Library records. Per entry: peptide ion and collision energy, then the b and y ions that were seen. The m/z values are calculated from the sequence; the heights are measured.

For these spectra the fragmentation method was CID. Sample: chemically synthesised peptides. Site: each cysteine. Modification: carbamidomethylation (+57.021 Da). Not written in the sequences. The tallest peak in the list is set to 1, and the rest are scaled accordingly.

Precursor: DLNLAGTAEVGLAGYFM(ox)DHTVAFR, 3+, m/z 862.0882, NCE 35
peak 297.174 I=0.01 <y5(2+)>
peak 322.187 I=0.01 <y2>
peak 343.161 I=0.09 <b3>
peak 393.224 I=0.02 <y3>
peak 423.217 I=0.03 <y7(2+)>
peak 456.245 I=0.17 <b4>
peak 492.293 I=0.01 <y4>
peak 527.282 I=0.10 <b5>
peak 570.269 I=0.06 <y9(2+)>
peak 584.304 I=0.04 <b6>
peak 593.341 I=0.03 <y5>
peak 651.800 I=0.03 <y10(2+)>
peak 680.311 I=0.12 <y11(2+)>
peak 685.352 I=0.06 <b7>
peak 730.399 I=0.03 <y6>
peak 756.389 I=0.09 <b8>
peak 772.372 I=0.11 <y13(2+)>
peak 800.882 I=0.14 <y14(2+)>
peak 845.426 I=0.12 <y7>
peak 850.417 I=0.23 <y15(2+)>
peak 885.431 I=0.02 <b9>
peak 914.938 I=0.14 <y16(2+)>
peak 950.457 I=0.15 <y17(2+)>
peak 984.500 I=0.05 <b10>
peak 992.462 I=0.05 <y8>
peak 996.462 I=0.03 <b19(2+)>
peak 1029.491 I=1.00 <y19(2+)>
peak 1041.521 I=0.03 <b11>
peak 1046.986 I=0.02 <b20(2+)>
peak 1065.010 I=0.90 <y20(2+)>
peak 1121.552 I=0.16 <y21(2+)>
peak 1132.039 I=0.01 <b22(2+)>
peak 1139.530 I=0.03 <y9>
peak 1154.605 I=0.05 <b12>
peak 1178.573 I=0.15 <y22(2+)>
peak 1225.642 I=0.02 <b13>
peak 1282.664 I=0.03 <b14>
peak 1302.594 I=0.01 <y10>
peak 1592.796 I=0.01 <b16>

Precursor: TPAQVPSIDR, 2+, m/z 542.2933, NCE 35
peak 175.119 I=0.03 <y1>
peak 199.108 I=0.04 <b2>
peak 270.145 I=0.05 <b3>
peak 290.146 I=0.01 <y2>
peak 294.161 I=0.01 <y5(2+)>
peak 343.695 I=0.01 <y6(2+)>
peak 398.203 I=0.15 <b4>
peak 403.230 I=0.01 <y3>
peak 443.243 I=0.03 <y8(2+)>
peak 490.262 I=0.02 <y4>
peak 491.769 I=0.23 <y9(2+)>
peak 497.272 I=0.32 <b5>
peak 587.315 I=1.00 <y5>
peak 594.325 I=0.01 <b6>
peak 681.357 I=0.01 <b7>
peak 686.383 I=0.33 <y6>
peak 794.441 I=0.01 <b8>
peak 814.442 I=0.15 <y7>
peak 885.479 I=0.15 <y8>
peak 909.468 I=0.05 <b9>
peak 982.532 I=0.01 <y9>

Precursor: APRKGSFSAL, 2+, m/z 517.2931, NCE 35
peak 169.097 I=0.04 <b2>
peak 203.139 I=0.03 <y2>
peak 290.171 I=0.03 <y3>
peak 299.177 I=0.03 <b6(2+)>
peak 325.198 I=0.04 <b3>
peak 355.198 I=0.02 <y7(2+)>
peak 372.711 I=0.11 <b7(2+)>
peak 416.227 I=0.34 <b8(2+)>
peak 437.239 I=0.24 <y4>
peak 451.746 I=1.00 <b9(2+)>
peak 453.293 I=0.07 <b4>
peak 481.775 I=0.10 <y9(2+)>
peak 510.315 I=0.03 <b5>
peak 524.271 I=0.01 <y5>
peak 581.293 I=0.01 <y6>
peak 597.347 I=0.05 <b6>
peak 709.388 I=0.03 <y7>
peak 744.415 I=0.15 <b7>
peak 831.447 I=0.05 <b8>
peak 865.489 I=0.02 <y8>
peak 902.484 I=0.10 <b9>
peak 962.542 I=0.01 <y9>

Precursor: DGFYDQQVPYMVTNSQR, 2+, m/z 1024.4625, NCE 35
peak 303.178 I=0.01 <y2>
peak 320.124 I=0.01 <b3>
peak 390.210 I=0.01 <y3>
peak 483.187 I=0.01 <b4>
peak 504.252 I=0.02 <y4>
peak 548.266 I=0.01 <y9(2+)>
peak 598.214 I=0.01 <b5>
peak 605.300 I=0.11 <y5>
peak 704.369 I=0.07 <y6>
peak 726.273 I=0.02 <b6>
peak 783.372 I=0.01 <y13(2+)>
peak 835.409 I=0.06 <y7>
peak 854.332 I=0.05 <b7>
peak 864.904 I=0.01 <y14(2+)>
peak 938.438 I=0.01 <y15(2+)>
peak 953.400 I=0.40 <b8>
peak 966.949 I=0.01 <y16(2+)>
peak 998.472 I=0.02 <y8>
peak 1050.453 I=0.01 <b9>
peak 1095.525 I=1.00 <y9>
peak 1194.594 I=0.13 <y10>
peak 1213.516 I=0.02 <b10>
peak 1322.652 I=0.04 <y11>
peak 1344.557 I=0.04 <b11>
peak 1443.625 I=0.07 <b12>
peak 1450.711 I=0.03 <y12>
peak 1544.673 I=0.01 <b13>
peak 1565.738 I=0.02 <y13>
peak 1658.716 I=0.01 <b14>
peak 1728.801 I=0.01 <y14>
peak 1745.748 I=0.01 <b15>
peak 1873.806 I=0.01 <b16>
peak 1875.869 I=0.01 <y15>

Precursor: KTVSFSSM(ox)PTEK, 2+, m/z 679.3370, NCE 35
peak 230.150 I=0.05 <b2>
peak 276.155 I=0.14 <y2>
peak 329.218 I=0.10 <b3>
peak 354.665 I=0.01 <y6(2+)>
peak 369.195 I=0.07 <b7(2+)>
peak 377.203 I=0.02 <y3>
peak 398.181 I=0.12 <y7(2+)>
peak 416.250 I=0.16 <b4>
peak 474.256 I=0.37 <y4>
peak 491.239 I=0.03 <b9(2+)>
peak 515.232 I=0.01 <y9(2+)>
peak 563.319 I=0.55 <b5>
peak 606.284 I=0.23 <b11(2+)>
peak 615.290 I=0.49 <y11(2+)>
peak 621.291 I=0.26 <y5>
peak 650.351 I=0.23 <b6>
peak 708.323 I=0.24 <y6>
peak 737.383 I=0.03 <b7>
peak 795.355 I=1.00 <y7>
peak 884.418 I=0.36 <b8>
peak 942.424 I=0.58 <y8>
peak 981.471 I=0.02 <b9>
peak 1029.456 I=0.78 <y9>
peak 1082.519 I=0.23 <b10>
peak 1128.524 I=0.61 <y10>
peak 1211.561 I=0.42 <b11>
peak 1229.572 I=0.76 <y11>

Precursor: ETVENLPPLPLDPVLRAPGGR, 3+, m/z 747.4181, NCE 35
peak 229.130 I=0.01 <y5(2+)>
peak 231.098 I=0.01 <b2>
peak 289.162 I=0.01 <y3>
peak 307.180 I=0.01 <y6(2+)>
peak 330.166 I=0.01 <b3>
peak 386.215 I=0.01 <y4>
peak 413.256 I=0.01 <y8(2+)>
peak 457.252 I=0.01 <y5>
peak 459.209 I=0.01 <b4>
peak 461.783 I=0.02 <y9(2+)>
peak 519.296 I=0.04 <y10(2+)>
peak 573.251 I=0.01 <b5>
peak 575.838 I=0.01 <y11(2+)>
peak 613.353 I=0.01 <y6>
peak 624.365 I=0.09 <y12(2+)>
peak 680.907 I=0.01 <y13(2+)>
peak 686.336 I=0.10 <b6>
peak 726.437 I=0.01 <y7>
peak 729.433 I=0.04 <y14(2+)>
peak 777.959 I=1.00 <y15(2+)>
peak 783.388 I=0.01 <b7>
peak 834.501 I=0.06 <y16(2+)>
peak 880.441 I=0.01 <b8>
peak 891.523 I=0.07 <y17(2+)>
peak 892.501 I=0.02 <b16(2+)>
peak 922.558 I=0.01 <y9>
peak 928.020 I=0.01 <b17(2+)>
peak 976.546 I=0.01 <b18(2+)>
peak 993.525 I=0.01 <b9>
peak 1005.578 I=0.01 <y19(2+)>
peak 1033.568 I=0.01 <b20(2+)>
peak 1037.585 I=0.01 <y10>
peak 1090.578 I=0.01 <b10>
peak 1203.662 I=0.01 <b11>
peak 1247.722 I=0.01 <y12>
peak 1318.689 I=0.01 <b12>

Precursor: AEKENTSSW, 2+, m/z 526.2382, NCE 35
peak 201.087 I=0.23 <b2>
peak 205.097 I=0.69 <y1>
peak 292.129 I=0.60 <y2>
peak 329.182 I=0.06 <b3>
peak 337.161 I=0.01 <b6(2+)>
peak 379.161 I=0.24 <y3>
peak 424.193 I=0.02 <b8(2+)>
peak 426.198 I=0.01 <y7(2+)>
peak 458.225 I=0.13 <b4>
peak 480.209 I=0.19 <y4>
peak 490.720 I=0.07 <y8(2+)>
peak 572.267 I=0.23 <b5>
peak 594.252 I=0.11 <y5>
peak 673.315 I=0.42 <b6>
peak 723.294 I=0.16 <y6>
peak 760.347 I=0.52 <b7>
peak 847.379 I=1.00 <b8>
peak 851.389 I=0.78 <y7>
peak 980.432 I=0.01 <y8>

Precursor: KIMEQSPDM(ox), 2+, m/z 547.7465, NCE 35
peak 166.053 I=0.06 <y1>
peak 242.186 I=0.05 <b2>
peak 281.080 I=0.06 <y2>
peak 359.184 I=0.01 <b6(2+)>
peak 373.227 I=0.29 <b3>
peak 378.133 I=0.76 <y3>
peak 407.710 I=0.01 <b7(2+)>
peak 465.165 I=1.00 <y4>
peak 465.223 I=1.00 <b8(2+)>
peak 502.269 I=0.21 <b4>
peak 593.224 I=0.15 <y5>
peak 630.328 I=0.69 <b5>
peak 717.360 I=0.70 <b6>
peak 722.266 I=0.29 <y6>
peak 814.413 I=0.05 <b7>
peak 853.307 I=0.13 <y7>
peak 929.440 I=0.22 <b8>
peak 966.391 I=0.06 <y8>

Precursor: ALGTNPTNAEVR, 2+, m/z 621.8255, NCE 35
peak 175.119 I=0.01 <y1>
peak 185.128 I=0.02 <b2>
peak 242.150 I=0.02 <b3>
peak 274.187 I=0.07 <y2>
peak 343.198 I=0.06 <b4>
peak 345.182 I=0.01 <y6(2+)>
peak 393.709 I=0.07 <y7(2+)>
peak 403.230 I=0.05 <y3>
peak 450.730 I=0.07 <y8(2+)>
peak 457.241 I=0.15 <b5>
peak 474.267 I=0.07 <y4>
peak 501.254 I=0.04 <y9(2+)>
peak 529.765 I=0.18 <y10(2+)>
peak 554.293 I=0.01 <b6>
peak 586.307 I=0.04 <y11(2+)>
peak 588.310 I=0.05 <y5>
peak 655.341 I=0.01 <b7>
peak 689.358 I=0.04 <y6>
peak 769.384 I=0.04 <b8>
peak 786.410 I=1.00 <y7>
peak 840.421 I=0.02 <b9>
peak 900.453 I=0.26 <y8>
peak 969.464 I=0.04 <b10>
peak 1001.501 I=0.03 <y9>
peak 1058.522 I=0.11 <y10>
peak 1068.532 I=0.02 <b11>

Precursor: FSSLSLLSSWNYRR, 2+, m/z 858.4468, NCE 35
peak 322.140 I=0.09 <b3>
peak 331.220 I=0.05 <y2>
peak 435.224 I=0.15 <b4>
peak 484.738 I=0.11 <y7(2+)>
peak 494.283 I=0.10 <y3>
peak 522.256 I=0.05 <b5>
peak 541.281 I=0.23 <y8(2+)>
peak 597.823 I=0.33 <y9(2+)>
peak 608.326 I=0.11 <y4>
peak 635.340 I=0.12 <b6>
peak 641.339 I=0.36 <y10(2+)>
peak 697.881 I=0.49 <y11(2+)>
peak 741.397 I=0.48 <y12(2+)>
peak 748.424 I=0.12 <b7>
peak 771.391 I=0.10 <b13(2+)>
peak 784.913 I=0.20 <y13(2+)>
peak 794.406 I=1.00 <y5>
peak 835.456 I=0.49 <b8>
peak 881.438 I=0.19 <y6>
peak 922.488 I=0.12 <b9>
peak 968.470 I=0.40 <y7>
peak 1081.554 I=0.31 <y8>
peak 1108.567 I=0.05 <b10>
peak 1194.638 I=0.13 <y9>
peak 1222.610 I=0.10 <b11>
peak 1281.670 I=0.14 <y10>
peak 1385.674 I=0.03 <b12>
peak 1394.754 I=0.02 <y11>
peak 1481.786 I=0.01 <y12>
peak 1541.775 I=0.95 <b13>
peak 1568.818 I=0.02 <y13>

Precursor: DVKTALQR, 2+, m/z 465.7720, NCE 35
peak 175.119 I=0.04 <y1>
peak 215.103 I=0.02 <b2>
peak 222.626 I=0.01 <b4(2+)>
peak 244.153 I=0.01 <y4(2+)>
peak 258.145 I=0.01 <b5(2+)>
peak 303.178 I=0.03 <y2>
peak 314.687 I=0.01 <b6(2+)>
peak 343.198 I=0.02 <b3>
peak 358.724 I=0.71 <y6(2+)>
peak 378.716 I=0.01 <b7(2+)>
peak 408.259 I=1.00 <y7(2+)>
peak 416.262 I=0.08 <y3>
peak 444.245 I=0.08 <b4>
peak 487.299 I=0.24 <y4>
peak 515.282 I=0.02 <b5>
peak 588.346 I=0.81 <y5>
peak 628.366 I=0.01 <b6>
peak 716.441 I=0.17 <y6>
peak 756.425 I=0.03 <b7>
peak 815.510 I=0.01 <y7>

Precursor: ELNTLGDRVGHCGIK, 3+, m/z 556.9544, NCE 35
peak 159.113 I=0.01 <y3(2+)>
peak 239.128 I=0.01 <y4(2+)>
peak 243.134 I=0.04 <b2>
peak 260.197 I=0.01 <y2>
peak 307.658 I=0.02 <y5(2+)>
peak 317.218 I=0.02 <y3>
peak 336.168 I=0.04 <y6(2+)>
peak 357.177 I=0.02 <b3>
peak 385.703 I=0.02 <y7(2+)>
peak 450.233 I=0.01 <b8(2+)>
peak 458.225 I=0.03 <b4>
peak 463.753 I=0.20 <y8(2+)>
peak 477.249 I=0.07 <y4>
peak 499.767 I=0.03 <b9(2+)>
peak 528.278 I=0.04 <b10(2+)>
peak 549.777 I=0.04 <y10(2+)>
peak 571.309 I=0.03 <b5>
peak 596.807 I=0.01 <b11(2+)>
peak 606.319 I=0.77 <y11(2+)>
peak 614.308 I=0.07 <y5>
peak 628.330 I=0.04 <b6>
peak 656.843 I=0.71 <y12(2+)>
peak 671.329 I=0.19 <y6>
peak 705.333 I=0.07 <b13(2+)>
peak 713.865 I=1.00 <y13(2+)>
peak 743.357 I=0.03 <b7>
peak 761.875 I=0.13 <b14(2+)>
peak 770.398 I=0.07 <y7>
peak 770.407 I=0.07 <y14(2+)>
peak 899.458 I=0.01 <b8>
peak 926.499 I=0.01 <y8>
peak 998.527 I=0.01 <b9>
peak 1041.526 I=0.01 <y9>
peak 1055.548 I=0.01 <b10>